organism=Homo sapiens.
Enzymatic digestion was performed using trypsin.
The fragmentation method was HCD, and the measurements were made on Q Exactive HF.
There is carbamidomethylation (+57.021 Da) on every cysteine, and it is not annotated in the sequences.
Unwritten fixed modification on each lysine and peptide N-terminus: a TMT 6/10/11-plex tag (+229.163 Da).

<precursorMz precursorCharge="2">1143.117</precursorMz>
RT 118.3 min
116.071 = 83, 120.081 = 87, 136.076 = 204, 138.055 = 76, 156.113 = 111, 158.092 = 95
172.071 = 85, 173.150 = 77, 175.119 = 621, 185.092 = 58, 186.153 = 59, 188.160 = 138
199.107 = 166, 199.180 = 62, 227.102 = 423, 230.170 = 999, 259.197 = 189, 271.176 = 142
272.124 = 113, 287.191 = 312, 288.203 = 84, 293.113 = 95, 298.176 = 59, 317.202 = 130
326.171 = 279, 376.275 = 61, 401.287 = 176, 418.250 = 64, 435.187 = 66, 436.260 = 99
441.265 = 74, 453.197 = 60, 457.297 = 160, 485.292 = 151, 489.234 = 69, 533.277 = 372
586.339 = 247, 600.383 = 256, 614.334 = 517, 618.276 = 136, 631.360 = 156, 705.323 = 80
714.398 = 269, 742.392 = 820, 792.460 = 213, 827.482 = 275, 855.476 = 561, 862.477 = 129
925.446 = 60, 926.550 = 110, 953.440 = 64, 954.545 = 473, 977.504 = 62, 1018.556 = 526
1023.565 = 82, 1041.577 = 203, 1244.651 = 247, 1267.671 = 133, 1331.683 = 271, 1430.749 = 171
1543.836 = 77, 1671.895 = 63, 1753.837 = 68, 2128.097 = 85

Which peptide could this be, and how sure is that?
- GPTEQLVSPEPEVYEILR (confidence 99%)

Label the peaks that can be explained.
cleaved tag = 230.170; b5 = 742.392; y1 = 175.119; b6 = 855.476; y8 = 1018.556; b4 = 614.334; b7 = 954.545; PE internal = 227.102; b1 = 287.191; PEV internal = 326.171; a6 = 827.482; y11 = 1331.683; a5 = 714.398; a4 = 586.339; y10 = 1244.651; y6 = 792.460; Imm-Y = 136.076; b8 = 1041.577; a1 = 259.197; y3 = 401.287; y12 = 1430.749; PT internal = 199.107; a3 = 457.297; b3 = 485.292; y2-NH3 = 271.176; PEVYE internal = 618.276; b10 = 1267.671; a7 = 926.550; y1-NH3 = 158.092; YE internal = 293.113; y2 = 288.203; b8-H2O = 1023.565; y13 = 1543.836; PEVY internal = 489.234; y14 = 1671.895; PEPE internal = 453.197; SP internal = 185.092

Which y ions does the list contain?
y1, y2, y3, y6, y8, y10, y11, y12, y13 and y14.

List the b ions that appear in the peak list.
b1, b3, b4, b5, b6, b7, b8 and b10.

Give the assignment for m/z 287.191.
What appears at m/z 287.191 is b1, namely the first residue (G), charge 1+.